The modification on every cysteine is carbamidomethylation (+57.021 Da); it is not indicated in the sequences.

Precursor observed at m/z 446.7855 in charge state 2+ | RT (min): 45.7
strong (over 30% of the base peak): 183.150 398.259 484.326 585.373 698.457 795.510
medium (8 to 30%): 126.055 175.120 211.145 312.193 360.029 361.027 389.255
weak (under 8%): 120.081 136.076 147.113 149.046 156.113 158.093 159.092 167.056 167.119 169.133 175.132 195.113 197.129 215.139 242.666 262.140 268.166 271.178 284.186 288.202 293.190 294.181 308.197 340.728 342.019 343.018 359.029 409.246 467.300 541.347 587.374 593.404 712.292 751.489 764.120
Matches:
  PPLTPVLR | very strong, 99%
Formula: C42H73N11O10 | Calculated mass: 891.5542 Da | Precursor error: +2.5 ppm | Explained intensity: 84% | From protein: Integrin alpha-9 (ITGA9, Q13797) | Residues: 594-601 | Taxon: Homo sapiens | Observed mass: 891.556 Da
Peak identities: 795.51: y7, 585.37: y5, 484.33: y4, 698.46: y6, 398.26: y7^2, 183.15: internal PL-CO, 211.15: internal PL, 389.26: y7-H2O^2, 175.12: y1, 312.19: internal PLT, 467.30: y4-NH3, 195.11: b2, 242.67: y4^2, 215.14: internal LT, 340.73: y6-H2O^2, 284.19: y5-H2O^2, 409.25: b4, 167.12: a2, 308.20: b3, 294.18: internal PLT-H2O, 169.13: internal PV-CO, 271.18: y2-NH3, 158.09: y1-NH3, 288.20: y2, 197.13: internal PV, 293.19: y5^2

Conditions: organism=Homo sapiens. The data were collected using HCD fragmentation.